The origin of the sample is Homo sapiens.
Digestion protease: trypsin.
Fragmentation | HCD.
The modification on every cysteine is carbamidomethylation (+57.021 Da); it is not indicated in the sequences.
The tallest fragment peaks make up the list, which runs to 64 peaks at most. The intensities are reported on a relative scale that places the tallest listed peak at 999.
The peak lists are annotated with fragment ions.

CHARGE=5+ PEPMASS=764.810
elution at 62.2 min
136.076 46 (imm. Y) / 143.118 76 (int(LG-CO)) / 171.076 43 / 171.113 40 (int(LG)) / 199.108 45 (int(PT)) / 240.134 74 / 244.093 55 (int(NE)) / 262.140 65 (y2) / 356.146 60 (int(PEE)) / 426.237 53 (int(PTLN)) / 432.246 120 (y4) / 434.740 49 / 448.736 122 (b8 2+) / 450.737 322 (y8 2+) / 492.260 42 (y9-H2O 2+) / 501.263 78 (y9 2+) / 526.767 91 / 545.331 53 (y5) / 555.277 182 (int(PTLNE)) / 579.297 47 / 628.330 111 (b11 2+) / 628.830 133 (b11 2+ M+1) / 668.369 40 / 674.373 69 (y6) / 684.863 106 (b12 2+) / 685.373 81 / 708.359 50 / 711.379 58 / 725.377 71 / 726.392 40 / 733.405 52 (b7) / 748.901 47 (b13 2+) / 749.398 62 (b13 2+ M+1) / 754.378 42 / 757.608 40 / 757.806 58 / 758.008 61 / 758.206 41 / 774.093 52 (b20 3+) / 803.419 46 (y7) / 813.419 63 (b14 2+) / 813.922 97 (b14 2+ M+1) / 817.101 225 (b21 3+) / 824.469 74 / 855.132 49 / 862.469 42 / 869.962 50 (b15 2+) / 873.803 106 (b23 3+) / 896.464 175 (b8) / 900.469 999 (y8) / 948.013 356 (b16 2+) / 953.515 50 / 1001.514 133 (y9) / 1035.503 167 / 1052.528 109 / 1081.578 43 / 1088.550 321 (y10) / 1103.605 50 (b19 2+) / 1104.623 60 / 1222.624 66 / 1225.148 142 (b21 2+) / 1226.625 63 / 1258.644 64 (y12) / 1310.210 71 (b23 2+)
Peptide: AGPHKEIYPYVIQELRPTLNELGISTPEELGLDK [firm]
Formula: C173H275N43O54 | Theoretical neutral mass: 3819.0095 Da | From protein: Cytochrome c oxidase subunit 5A, mitochondrial (COX5A, P20674) | Protein positions: 116-149